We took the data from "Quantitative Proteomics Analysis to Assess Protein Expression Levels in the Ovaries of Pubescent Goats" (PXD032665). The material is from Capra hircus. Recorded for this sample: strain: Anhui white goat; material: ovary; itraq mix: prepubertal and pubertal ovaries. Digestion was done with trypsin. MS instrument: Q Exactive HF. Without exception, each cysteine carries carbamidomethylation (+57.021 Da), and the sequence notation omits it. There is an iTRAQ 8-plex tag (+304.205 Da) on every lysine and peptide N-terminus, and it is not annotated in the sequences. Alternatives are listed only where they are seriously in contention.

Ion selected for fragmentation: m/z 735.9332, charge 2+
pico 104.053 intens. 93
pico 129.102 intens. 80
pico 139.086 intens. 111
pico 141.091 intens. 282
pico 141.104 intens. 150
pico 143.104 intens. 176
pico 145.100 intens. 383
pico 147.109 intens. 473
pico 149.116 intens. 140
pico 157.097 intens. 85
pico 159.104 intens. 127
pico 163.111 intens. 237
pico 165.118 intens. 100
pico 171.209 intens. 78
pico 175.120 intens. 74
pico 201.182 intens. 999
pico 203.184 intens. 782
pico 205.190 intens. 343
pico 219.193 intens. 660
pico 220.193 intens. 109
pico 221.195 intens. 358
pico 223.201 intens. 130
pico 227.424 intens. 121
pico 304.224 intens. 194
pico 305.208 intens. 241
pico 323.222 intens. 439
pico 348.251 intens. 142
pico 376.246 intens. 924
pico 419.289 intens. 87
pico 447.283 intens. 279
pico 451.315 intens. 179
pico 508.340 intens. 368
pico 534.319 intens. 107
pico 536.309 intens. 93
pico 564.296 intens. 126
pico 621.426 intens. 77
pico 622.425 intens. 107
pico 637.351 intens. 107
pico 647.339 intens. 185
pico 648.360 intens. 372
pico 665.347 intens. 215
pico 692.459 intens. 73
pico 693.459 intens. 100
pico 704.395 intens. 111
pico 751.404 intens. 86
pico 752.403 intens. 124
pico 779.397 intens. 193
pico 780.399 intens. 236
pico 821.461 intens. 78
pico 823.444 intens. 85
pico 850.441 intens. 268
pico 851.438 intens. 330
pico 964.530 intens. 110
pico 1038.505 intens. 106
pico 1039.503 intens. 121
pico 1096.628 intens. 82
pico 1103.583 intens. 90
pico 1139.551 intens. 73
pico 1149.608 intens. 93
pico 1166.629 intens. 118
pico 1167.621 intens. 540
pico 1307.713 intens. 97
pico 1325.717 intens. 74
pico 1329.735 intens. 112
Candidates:
1) AASNMALGK - firm, 99%
Modifications: only the fixed ones | Theoretical neutral mass: 1469.8486 Da | Error: +2.2 ppm | Precursor neutral mass: 1469.852 Da
Ion assignments:
pico 104.053 intens. 93 immonium M
pico 129.102 intens. 80 unassigned
pico 139.086 intens. 111 unassigned
pico 141.091 intens. 282 unassigned
pico 141.104 intens. 150 unassigned
pico 143.104 intens. 176 unassigned
pico 145.100 intens. 383 unassigned
pico 147.109 intens. 473 unassigned
pico 149.116 intens. 140 unassigned
pico 157.097 intens. 85 unassigned
pico 159.104 intens. 127 unassigned
pico 163.111 intens. 237 unassigned
pico 165.118 intens. 100 unassigned
pico 171.209 intens. 78 unassigned
pico 175.120 intens. 74 unassigned
pico 201.182 intens. 999 unassigned
pico 203.184 intens. 782 unassigned
pico 205.190 intens. 343 unassigned
pico 219.193 intens. 660 unassigned
pico 220.193 intens. 109 unassigned
pico 221.195 intens. 358 unassigned
pico 223.201 intens. 130 unassigned
pico 227.424 intens. 121 unassigned
pico 304.224 intens. 194 unassigned
pico 305.208 intens. 241 unassigned
pico 323.222 intens. 439 unassigned
pico 348.251 intens. 142 a1+
pico 376.246 intens. 924 b1+
pico 419.289 intens. 87 a2+
pico 447.283 intens. 279 b2+
pico 451.315 intens. 179 y1+
pico 508.340 intens. 368 y2+
pico 534.319 intens. 107 b3+
pico 536.309 intens. 93 unassigned
pico 564.296 intens. 126 unassigned
pico 621.426 intens. 77 y3+
pico 622.425 intens. 107 unassigned
pico 637.351 intens. 107 unassigned
pico 647.339 intens. 185 unassigned
pico 648.360 intens. 372 b4+
pico 665.347 intens. 215 unassigned
pico 692.459 intens. 73 y4+
pico 693.459 intens. 100 unassigned
pico 704.395 intens. 111 unassigned
pico 751.404 intens. 86 a5+
pico 752.403 intens. 124 unassigned
pico 779.397 intens. 193 b5+
pico 780.399 intens. 236 unassigned
pico 821.461 intens. 78 unassigned
pico 823.444 intens. 85 unassigned
pico 850.441 intens. 268 b6+
pico 851.438 intens. 330 unassigned
pico 964.530 intens. 110 unassigned
pico 1038.505 intens. 106 unassigned
pico 1039.503 intens. 121 unassigned
pico 1096.628 intens. 82 unassigned
pico 1103.583 intens. 90 unassigned
pico 1139.551 intens. 73 unassigned
pico 1149.608 intens. 93 unassigned
pico 1166.629 intens. 118 unassigned
pico 1167.621 intens. 540 unassigned
pico 1307.713 intens. 97 unassigned
pico 1325.717 intens. 74 unassigned
pico 1329.735 intens. 112 unassigned